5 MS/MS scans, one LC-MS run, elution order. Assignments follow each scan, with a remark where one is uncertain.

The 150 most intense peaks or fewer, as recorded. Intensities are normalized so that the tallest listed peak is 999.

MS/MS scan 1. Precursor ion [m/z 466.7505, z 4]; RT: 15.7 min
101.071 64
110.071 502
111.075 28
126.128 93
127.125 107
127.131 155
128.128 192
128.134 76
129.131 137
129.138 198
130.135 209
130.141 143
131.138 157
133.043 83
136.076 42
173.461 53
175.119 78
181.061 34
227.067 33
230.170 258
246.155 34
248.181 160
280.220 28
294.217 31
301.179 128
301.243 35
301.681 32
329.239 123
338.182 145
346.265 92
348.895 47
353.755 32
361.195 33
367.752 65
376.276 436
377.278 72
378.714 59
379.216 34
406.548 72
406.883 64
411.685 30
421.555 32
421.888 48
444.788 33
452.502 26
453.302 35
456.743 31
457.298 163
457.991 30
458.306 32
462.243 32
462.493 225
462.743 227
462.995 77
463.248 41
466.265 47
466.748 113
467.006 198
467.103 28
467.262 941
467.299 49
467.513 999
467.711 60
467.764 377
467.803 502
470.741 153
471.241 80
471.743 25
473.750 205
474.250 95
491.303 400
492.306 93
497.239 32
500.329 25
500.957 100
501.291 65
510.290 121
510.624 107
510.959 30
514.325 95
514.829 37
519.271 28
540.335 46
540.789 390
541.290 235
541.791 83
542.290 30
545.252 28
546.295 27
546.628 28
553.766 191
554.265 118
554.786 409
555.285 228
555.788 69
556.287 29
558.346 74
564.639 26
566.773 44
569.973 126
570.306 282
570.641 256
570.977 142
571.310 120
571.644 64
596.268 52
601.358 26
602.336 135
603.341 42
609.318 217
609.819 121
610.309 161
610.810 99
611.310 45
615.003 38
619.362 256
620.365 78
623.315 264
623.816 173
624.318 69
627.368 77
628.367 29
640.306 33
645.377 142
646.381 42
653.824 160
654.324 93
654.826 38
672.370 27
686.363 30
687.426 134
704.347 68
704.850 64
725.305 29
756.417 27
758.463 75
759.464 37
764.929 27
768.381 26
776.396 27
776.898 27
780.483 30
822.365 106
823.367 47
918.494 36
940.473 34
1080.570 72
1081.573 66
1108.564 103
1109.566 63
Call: no reliable match
Precursor neutral mass: 1862.973 Da

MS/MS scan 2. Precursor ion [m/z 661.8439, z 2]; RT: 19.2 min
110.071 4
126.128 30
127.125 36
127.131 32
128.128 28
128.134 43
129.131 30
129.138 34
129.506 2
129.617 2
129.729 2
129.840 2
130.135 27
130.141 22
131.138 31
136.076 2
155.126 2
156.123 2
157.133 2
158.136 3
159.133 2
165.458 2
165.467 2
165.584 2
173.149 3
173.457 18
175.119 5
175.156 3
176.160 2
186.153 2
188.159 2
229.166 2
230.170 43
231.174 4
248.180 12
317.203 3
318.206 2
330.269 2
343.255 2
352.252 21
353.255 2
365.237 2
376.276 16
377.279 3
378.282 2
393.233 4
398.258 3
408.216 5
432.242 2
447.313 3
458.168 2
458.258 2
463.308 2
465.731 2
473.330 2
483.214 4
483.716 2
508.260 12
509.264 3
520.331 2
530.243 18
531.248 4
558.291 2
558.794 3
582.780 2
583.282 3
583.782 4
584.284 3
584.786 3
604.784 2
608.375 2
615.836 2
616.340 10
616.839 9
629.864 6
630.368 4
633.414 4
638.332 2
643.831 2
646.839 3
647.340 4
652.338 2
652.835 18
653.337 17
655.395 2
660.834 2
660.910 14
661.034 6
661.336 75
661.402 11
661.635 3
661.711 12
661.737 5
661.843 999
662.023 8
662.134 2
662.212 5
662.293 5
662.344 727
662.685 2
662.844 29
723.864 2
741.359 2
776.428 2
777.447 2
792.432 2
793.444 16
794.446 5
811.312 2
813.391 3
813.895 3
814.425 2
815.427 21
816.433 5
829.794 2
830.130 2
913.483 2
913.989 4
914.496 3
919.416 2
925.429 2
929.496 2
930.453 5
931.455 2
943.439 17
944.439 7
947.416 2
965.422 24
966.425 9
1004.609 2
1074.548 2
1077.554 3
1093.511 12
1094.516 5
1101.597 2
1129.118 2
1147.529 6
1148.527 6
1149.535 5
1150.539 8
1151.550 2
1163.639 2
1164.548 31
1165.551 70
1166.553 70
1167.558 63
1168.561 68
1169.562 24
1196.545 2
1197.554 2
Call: (tmt)-YDC(cam)LGSK(tmt) + a sodium ion in place of a proton (+21.982 Da) (site open) 40%
Precursor neutral mass: 1321.673 Da
Ion assignments:
mz,ion
661.843,p 2+
230.170,intact tag
128.134,reporter
127.125,reporter
129.138,reporter
127.131,reporter
131.138,reporter
126.128,reporter
129.131,reporter
128.128,reporter
130.135,reporter
130.141,reporter
530.243,b2
652.835,p-H2O 2+
653.337,p-H2O 2+ iso1
793.444,y5
376.276,y1
794.446,y5 iso1
930.453,y6
531.248,b2 iso1
633.414,y4
231.174,intact tag iso1
393.233,b1
377.279,y1 iso1
947.416,b6
931.455,y6 iso1
365.237,a1
463.308,y2
136.076,Imm-Y
520.331,y3
378.282,y1 iso2
919.416,a6
465.731,y6 2+

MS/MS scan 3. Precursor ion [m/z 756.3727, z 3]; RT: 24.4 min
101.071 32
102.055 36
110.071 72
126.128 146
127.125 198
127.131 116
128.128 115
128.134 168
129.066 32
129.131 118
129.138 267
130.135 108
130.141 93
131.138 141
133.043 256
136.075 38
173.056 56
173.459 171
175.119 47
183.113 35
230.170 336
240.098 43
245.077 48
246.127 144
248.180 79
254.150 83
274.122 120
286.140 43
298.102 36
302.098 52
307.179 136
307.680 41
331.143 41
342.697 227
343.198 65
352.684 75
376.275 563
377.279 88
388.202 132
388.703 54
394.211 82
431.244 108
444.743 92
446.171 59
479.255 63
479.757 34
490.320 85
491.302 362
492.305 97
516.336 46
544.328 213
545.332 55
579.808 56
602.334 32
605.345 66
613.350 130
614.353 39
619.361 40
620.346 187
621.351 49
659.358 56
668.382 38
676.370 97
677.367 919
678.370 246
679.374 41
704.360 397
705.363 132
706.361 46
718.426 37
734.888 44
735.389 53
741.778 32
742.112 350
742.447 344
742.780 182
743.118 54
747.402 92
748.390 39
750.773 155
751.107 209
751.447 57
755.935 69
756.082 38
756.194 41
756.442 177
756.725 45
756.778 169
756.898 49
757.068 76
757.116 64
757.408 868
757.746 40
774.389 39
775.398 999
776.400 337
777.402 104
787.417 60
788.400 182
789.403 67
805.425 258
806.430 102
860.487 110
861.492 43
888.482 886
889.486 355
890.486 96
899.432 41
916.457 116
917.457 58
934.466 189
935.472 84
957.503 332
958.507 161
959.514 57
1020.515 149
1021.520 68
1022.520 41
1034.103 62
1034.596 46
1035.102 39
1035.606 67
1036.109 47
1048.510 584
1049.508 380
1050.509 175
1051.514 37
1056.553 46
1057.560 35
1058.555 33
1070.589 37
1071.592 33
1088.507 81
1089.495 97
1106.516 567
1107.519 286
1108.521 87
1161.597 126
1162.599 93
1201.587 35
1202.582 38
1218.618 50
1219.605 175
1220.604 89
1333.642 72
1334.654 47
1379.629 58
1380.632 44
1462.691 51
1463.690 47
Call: (tmt)-SNLC(cam)ALC(cam)IGDEQGEN(deam)K(tmt) 99%
PTMs: a TMT 6/10/11-plex tag on the N-terminus, carbamidomethylation on C4, carbamidomethylation on C7, deamidation on N15 and a TMT 6/10/11-plex tag on K16; Error: -0.6 ppm; Matched intensity: 69%; Bond coverage: 14 of 15; From protein: Lactotransferrin (LTF, P02788); Residues: 520-535; Precursor neutral mass: 2266.096 Da; Order not fixed by the main ion series: S1-N2
Ion assignments:
mz,ion
775.398,b5
677.367,y4
888.482,b6
1048.510,b7
1106.516,y8
376.275,y1
704.360,b4
1049.508,b7 iso1
491.302,y2
889.486,b6 iso1
776.400,b5 iso1
230.170,intact tag
1107.519,y8 iso1
129.138,reporter
805.425,y5
133.043,Imm-C(cam)
678.370,y4 iso1
544.328,b3
127.125,reporter
934.466,y6
620.346,y3
788.400,y5-NH3
1219.605,y9
1050.509,b7 iso2
128.134,reporter
1020.515,a7
126.128,reporter
246.127,internal LC(cam)-CO
131.138,reporter
705.363,b4 iso1
1161.597,b8
274.122,internal LC(cam)
129.131,reporter
127.131,reporter
916.457,y6-H2O
128.128,reporter
860.487,a6
431.244,b2
130.135,reporter
777.402,b5 iso2
806.430,y5 iso1
1089.495,y8-NH3
492.305,y2 iso1
890.486,b6 iso2
1162.599,b8 iso1
130.141,reporter
747.402,a5
1220.604,y9 iso1
377.279,y1 iso1
1108.521,y8 iso2
935.472,y6 iso1
394.211,y5-H2O 2+
1088.507,y8-H2O
1333.642,b10
1021.520,a7 iso1
789.403,y5-NH3 iso1
787.417,y5-H2O
446.171,internal C(cam)IGD
1379.629,y10
917.457,y6-H2O iso1
173.056,internal GD
659.358,y4-H2O
545.332,b3 iso1
302.098,internal GDE
1462.691,b11
1218.618,b9
621.351,y3 iso1
245.077,internal DE
1463.690,b11 iso1
1334.654,b10 iso1
706.361,b4 iso2
516.336,a3
1380.632,y10 iso1
286.140,internal IGD
861.492,a6 iso1
679.374,y4 iso2
1022.520,a7 iso2
331.143,internal C(cam)IG
1202.582,y9-NH3
1051.514,b7 iso3
102.055,Imm-E
1201.587,b9-NH3
101.071,Imm-Q
602.334,y3-H2O

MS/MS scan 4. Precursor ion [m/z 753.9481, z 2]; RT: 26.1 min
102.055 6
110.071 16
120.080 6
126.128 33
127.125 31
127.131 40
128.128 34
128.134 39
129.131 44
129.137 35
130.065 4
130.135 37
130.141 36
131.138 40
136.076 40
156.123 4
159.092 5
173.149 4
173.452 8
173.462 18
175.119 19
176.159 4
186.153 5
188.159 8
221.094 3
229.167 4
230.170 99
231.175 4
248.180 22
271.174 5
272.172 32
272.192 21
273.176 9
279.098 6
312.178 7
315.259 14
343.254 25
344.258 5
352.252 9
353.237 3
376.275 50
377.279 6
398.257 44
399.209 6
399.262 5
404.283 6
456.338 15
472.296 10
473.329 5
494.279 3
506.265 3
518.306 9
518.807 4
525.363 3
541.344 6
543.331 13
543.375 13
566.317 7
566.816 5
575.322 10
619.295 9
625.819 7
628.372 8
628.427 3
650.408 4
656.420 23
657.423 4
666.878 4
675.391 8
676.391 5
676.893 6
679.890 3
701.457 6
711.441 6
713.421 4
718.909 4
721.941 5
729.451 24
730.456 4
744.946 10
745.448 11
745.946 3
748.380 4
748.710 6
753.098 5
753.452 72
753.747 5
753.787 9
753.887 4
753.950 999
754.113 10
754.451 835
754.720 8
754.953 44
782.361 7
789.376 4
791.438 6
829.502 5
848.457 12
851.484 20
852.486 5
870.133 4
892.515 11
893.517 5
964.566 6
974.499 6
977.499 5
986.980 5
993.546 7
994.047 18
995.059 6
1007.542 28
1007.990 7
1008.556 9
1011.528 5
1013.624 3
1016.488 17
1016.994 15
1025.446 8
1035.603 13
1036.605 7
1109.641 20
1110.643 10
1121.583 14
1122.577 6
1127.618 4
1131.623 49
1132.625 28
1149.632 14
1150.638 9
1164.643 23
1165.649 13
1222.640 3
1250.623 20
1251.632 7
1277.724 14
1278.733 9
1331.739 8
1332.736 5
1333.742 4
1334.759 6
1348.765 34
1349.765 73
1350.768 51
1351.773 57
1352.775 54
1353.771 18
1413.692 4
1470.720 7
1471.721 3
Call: (tmt)-IEAIPQIDK(tmt) with a sodium ion in place of a proton (+21.982 Da) (unlocalised) 90%
From protein: Glutathione S-transferase class-mu 26 kDa isozyme (P08515); Residues: 183-191; Precursor neutral mass: 1505.882 Da
Ion assignments:
mz,ion
753.950,p 2+
754.451,p 2+ iso1
230.170,intact tag
376.275,y1
1131.623,b8
754.953,p 2+ iso2
129.131,reporter
127.131,reporter
131.138,reporter
128.134,reporter
130.135,reporter
130.141,reporter
129.137,reporter
128.128,reporter
126.128,reporter
127.125,reporter
1132.625,b8 iso1
343.254,b1
1164.643,y8
656.420,b4
851.484,y5
315.259,a1
1035.603,y7
543.331,b3
1165.649,y8 iso1
745.448,p-H2O 2+ iso1
744.946,p-H2O 2+
472.296,b2
518.306,y7 2+
1036.605,y7 iso1
377.279,y1 iso1
964.566,y6
102.055,Imm-E
344.258,b1 iso1
852.486,y5 iso1
657.423,b4 iso1
518.807,y7 2+ iso1
231.175,intact tag iso1
745.946,p-H2O 2+ iso2
628.427,a4

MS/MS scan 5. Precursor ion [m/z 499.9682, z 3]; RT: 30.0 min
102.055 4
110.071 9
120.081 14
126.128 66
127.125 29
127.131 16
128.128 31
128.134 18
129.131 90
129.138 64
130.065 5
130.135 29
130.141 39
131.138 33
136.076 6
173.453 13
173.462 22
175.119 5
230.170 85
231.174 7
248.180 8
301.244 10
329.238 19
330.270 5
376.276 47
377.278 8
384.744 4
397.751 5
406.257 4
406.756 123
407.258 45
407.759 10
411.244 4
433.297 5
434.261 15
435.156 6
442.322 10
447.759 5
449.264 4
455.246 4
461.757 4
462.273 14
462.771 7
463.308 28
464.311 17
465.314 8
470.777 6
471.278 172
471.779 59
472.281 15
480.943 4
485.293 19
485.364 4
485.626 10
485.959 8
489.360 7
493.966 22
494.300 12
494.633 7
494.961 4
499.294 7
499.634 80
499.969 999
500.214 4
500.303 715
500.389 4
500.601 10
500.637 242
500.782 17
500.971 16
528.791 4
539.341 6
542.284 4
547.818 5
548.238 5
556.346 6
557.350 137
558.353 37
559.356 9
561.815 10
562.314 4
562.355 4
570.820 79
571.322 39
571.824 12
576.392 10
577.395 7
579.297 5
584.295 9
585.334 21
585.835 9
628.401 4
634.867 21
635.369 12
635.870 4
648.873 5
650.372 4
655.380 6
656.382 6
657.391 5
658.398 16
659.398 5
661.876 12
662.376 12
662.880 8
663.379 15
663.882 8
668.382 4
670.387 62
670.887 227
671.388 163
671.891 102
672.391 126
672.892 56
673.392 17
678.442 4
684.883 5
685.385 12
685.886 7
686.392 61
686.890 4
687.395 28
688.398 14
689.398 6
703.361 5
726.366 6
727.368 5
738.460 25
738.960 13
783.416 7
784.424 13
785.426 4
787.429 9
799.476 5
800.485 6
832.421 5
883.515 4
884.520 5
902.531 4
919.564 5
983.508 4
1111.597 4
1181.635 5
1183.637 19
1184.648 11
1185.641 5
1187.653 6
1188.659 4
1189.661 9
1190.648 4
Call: (tmt)-VLDELTLSK(tmt) with a sodium ion in place of a proton (+21.982 Da) (unlocalised) 90%
From protein: Keratin, type I cytoskeletal 13 (KRT13, P13646); Residues: 214-222; Precursor neutral mass: 1496.883 Da
Ion assignments:
mz,ion
499.969,p 3+
500.303,p 3+ iso1
500.637,p 3+ iso2
471.278,y6 2+
557.350,b3
129.131,reporter
230.170,intact tag
126.128,reporter
129.138,reporter
471.779,y6 2+ iso1
376.276,y1
130.141,reporter
558.353,b3 iso1
131.138,reporter
128.128,reporter
127.125,reporter
130.135,reporter
463.308,y2
493.966,p-H2O 3+
585.334,y8 2+
329.238,b1
128.134,reporter
464.311,y2 iso1
500.971,p 3+ iso3
127.131,reporter
472.281,y6 2+ iso2
462.273,y6-H2O 2+
494.300,p-H2O 3+ iso1
301.244,a1
576.392,y3
442.322,b2
585.835,y8 2+ iso1
559.356,b3 iso2
377.278,y1 iso1
465.314,y2 iso2
462.771,y6-H2O 2+ iso1
577.395,y3 iso1
231.174,intact tag iso1
494.633,p-H2O 3+ iso2
539.341,b3-H2O
528.791,y7 2+

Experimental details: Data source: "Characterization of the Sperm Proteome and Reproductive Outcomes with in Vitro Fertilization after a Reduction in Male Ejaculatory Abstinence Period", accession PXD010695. Material from Homo sapiens was analysed. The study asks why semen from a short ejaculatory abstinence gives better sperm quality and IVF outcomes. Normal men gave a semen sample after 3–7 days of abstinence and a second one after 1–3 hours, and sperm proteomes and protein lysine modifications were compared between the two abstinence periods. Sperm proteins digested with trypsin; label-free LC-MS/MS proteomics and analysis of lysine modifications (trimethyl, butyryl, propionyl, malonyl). Proteolysis was carried out with trypsin. Recorded with HCD fragmentation (instrument: Orbitrap Fusion).